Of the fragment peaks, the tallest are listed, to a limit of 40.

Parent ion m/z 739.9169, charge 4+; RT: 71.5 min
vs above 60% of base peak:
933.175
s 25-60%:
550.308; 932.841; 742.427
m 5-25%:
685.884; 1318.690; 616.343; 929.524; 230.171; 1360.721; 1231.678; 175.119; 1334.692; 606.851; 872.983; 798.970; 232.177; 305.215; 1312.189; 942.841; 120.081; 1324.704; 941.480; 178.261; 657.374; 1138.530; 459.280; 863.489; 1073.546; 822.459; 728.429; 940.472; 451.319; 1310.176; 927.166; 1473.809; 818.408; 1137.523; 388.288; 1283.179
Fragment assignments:
120.08	imm. F
175.12	y1
305.22	intact tag
459.28	y4^2
550.31	b4^2
606.85	b5^2
616.34	y7^2
657.37	b6^2
685.88	b7^2
742.43	b8^2
798.97	b9^2
822.46	y11^2
863.49	b10^2
872.98	y12^2
929.52	y13^2
1231.68	y7
1360.72	y8
1473.81	y9
Best candidate: [TMTpro]-SK[TMTpro]C[Carbamidomethyl]DITGLIEGQEYK[TMTpro]FR - 99%
Calculated mass: 2955.6310 Da; Explained intensity: 45%; Protein: Titin (Ttn, A2ASS6); Position in protein: 17041-17057; Species: Mus musculus; Residues whose order the peaks leave open: S1-D4, G11-E13, Y14-F16

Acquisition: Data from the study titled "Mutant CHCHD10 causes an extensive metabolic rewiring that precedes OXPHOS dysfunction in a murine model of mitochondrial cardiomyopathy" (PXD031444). Origin (species): Mus musculus. Experimental condition: material: heart. Peptides were generated by digestion with trypsin. Run on Orbitrap Fusion Lumos, fragmented with HCD.